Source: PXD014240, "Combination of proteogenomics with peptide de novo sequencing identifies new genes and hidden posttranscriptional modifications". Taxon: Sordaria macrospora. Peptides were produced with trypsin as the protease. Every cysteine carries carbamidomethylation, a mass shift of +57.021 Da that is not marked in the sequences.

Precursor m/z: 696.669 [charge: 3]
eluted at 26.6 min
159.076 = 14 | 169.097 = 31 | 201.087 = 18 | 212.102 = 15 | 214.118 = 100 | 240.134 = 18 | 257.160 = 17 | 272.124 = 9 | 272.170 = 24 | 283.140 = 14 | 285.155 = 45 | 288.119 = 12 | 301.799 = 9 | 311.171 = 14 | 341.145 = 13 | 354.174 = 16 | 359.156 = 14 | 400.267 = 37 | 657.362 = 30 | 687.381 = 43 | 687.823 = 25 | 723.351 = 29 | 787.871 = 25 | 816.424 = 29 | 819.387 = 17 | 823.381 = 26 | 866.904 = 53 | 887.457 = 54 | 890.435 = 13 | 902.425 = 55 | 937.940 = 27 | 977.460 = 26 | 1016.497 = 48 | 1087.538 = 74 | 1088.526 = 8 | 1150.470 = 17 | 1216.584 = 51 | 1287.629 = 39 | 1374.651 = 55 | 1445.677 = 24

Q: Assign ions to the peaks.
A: AS internal = 159.076; AE internal = 201.087; b3 = 214.118; a4 = 257.160; AEA internal = 272.124; y2 = 272.170; b4 = 285.155; SAE internal = 288.119; ASAE internal = 359.156; y3 = 400.267; y6 = 687.381; y13++ = 687.823; y14++ = 723.351; y15++ = 787.871; y7 = 816.424; y16++ = 823.381; y17++ = 866.904; y8 = 887.457; y18++ = 902.425; y19++ = 937.940; y9 = 1016.497; y10 = 1087.538; y11 = 1216.584; y12 = 1287.629; y13 = 1374.651; y14 = 1445.677

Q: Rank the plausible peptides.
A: AAAAASAEASAEAEAEATDKPR 99%

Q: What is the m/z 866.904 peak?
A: Ion y17++ is the peak at m/z 866.904: the last 17 residues (SAEASAEAEAEATDKPR), charge 2+.

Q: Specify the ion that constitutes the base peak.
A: m/z 214.118 is labelled b3, which refers to the first 3 residues (AAA), charge 1+.

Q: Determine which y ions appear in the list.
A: y2, y3, y6, y7, y8, y9, y10, y11, y12, y13, y14, y15, y16, y17, y18 and y19.